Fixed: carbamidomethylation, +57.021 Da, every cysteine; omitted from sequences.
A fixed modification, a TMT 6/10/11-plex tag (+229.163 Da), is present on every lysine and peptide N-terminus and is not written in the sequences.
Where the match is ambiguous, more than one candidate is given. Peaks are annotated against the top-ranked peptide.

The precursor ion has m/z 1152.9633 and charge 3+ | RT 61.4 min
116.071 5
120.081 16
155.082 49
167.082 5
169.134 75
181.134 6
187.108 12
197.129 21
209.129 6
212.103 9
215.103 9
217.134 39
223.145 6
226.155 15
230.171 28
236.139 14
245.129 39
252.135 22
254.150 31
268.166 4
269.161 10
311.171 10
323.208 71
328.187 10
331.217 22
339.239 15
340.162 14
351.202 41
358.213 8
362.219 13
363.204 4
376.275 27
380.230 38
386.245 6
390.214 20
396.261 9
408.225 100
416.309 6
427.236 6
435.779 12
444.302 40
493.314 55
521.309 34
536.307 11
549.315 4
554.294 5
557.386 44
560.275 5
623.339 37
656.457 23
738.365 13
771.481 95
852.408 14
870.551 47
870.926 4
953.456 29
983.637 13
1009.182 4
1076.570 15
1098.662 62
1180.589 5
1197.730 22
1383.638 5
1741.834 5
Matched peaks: 408.225 = internal PGPVG, 771.481 = b5, 1098.662 = b8, 870.551 = b6, 557.386 = b3, 351.202 = internal VPGP, 444.302 = b2, 623.339 = y3, 521.309 = internal PGPVGI, 254.150 = internal VPG, 953.456 = y6, 230.171 = tag ion, 376.275 = y1, 656.457 = b4, 252.135 = internal PGP, 1197.730 = b9, 331.217 = b1, 120.081 = Imm-F, 852.408 = y5, 983.637 = b7, 738.365 = y4, 536.307 = y2, 328.187 = internal IVD, 311.171 = internal GPVG, 358.213 = internal IPF, 416.309 = a2, 1180.589 = y8, 560.275 = internal PFLSD, 268.166 = internal GIP
Likeliest peptide: TIIVDVLDVPGPVGIPFLSDNLTNDSCK
ID confidence: confident, 99%
Monoisotopic mass: 3455.8628 Da
Mass error: +1.5 ppm
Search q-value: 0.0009
Source protein: Titin (Ttn, A2ASS6)
Position in protein: 18396-18423
Organism: Mus musculus
Precursor neutral mass: 3455.868 Da
Residues whose order the peaks leave open: P10-D20, N21-L22

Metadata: Derived from Mus musculus. Sample details: strain: C57BL/6 background; material: tibialis anterior muscle; health: mixed: healthy and Duchenne muscular dystrophy models; time: 80 weeks of age; multiplexed genotypes: wild type, mdx, mdx52 (3 mice each); fraction: IEF fraction 03. Cleavage enzyme: trypsin. Acquired on Q Exactive with HCD.